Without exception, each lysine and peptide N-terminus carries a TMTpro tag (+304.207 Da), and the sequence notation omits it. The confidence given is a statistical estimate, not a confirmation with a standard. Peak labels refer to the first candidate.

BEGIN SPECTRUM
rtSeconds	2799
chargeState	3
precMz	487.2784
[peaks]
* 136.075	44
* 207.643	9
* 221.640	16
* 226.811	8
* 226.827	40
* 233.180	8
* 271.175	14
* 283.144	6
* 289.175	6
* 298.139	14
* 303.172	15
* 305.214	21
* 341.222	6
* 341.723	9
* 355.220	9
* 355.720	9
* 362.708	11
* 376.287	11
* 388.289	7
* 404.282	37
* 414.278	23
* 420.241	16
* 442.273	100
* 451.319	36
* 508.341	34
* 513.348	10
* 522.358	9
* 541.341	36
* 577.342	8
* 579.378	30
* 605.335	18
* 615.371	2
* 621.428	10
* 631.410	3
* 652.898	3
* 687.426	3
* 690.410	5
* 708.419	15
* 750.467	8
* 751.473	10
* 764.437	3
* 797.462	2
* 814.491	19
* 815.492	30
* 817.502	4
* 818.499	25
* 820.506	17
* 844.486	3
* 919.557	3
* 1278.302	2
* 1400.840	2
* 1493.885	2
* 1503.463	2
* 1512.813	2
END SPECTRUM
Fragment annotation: 451.319 is y1, 522.358 is y2, 579.378 is y3, 708.419 is y4, 442.273 is b1, 221.640 is b1 2+, 605.335 is b2, 303.172 is b2 2+, 690.410 is y4-H2O, 414.278 is a1, 577.342 is a2, 136.075 is imm Y, 305.214 is cleaved tag
Candidates, best first:
1. HYFEGAK, 99%
Mods: only the fixed ones
Monoisotopic mass: 1458.8116 Da
Matched intensity: 43%
Protein: Putative ATP-binding protein (Bd3789, Q6MGY0)
Protein positions: 78-84
Species: Bdellovibrio bacteriovorus
Residues whose order the peaks leave open: none

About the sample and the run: The sample is from Bdellovibrio bacteriovorus HD100. Sample conditions: strain: HD100 and K-12 MG1655; material: cell pellet; genotype: wild type; medium: Ca/HEPES buffer. Proteins were proteolysed with trypsin. Acquired on Orbitrap Fusion Lumos.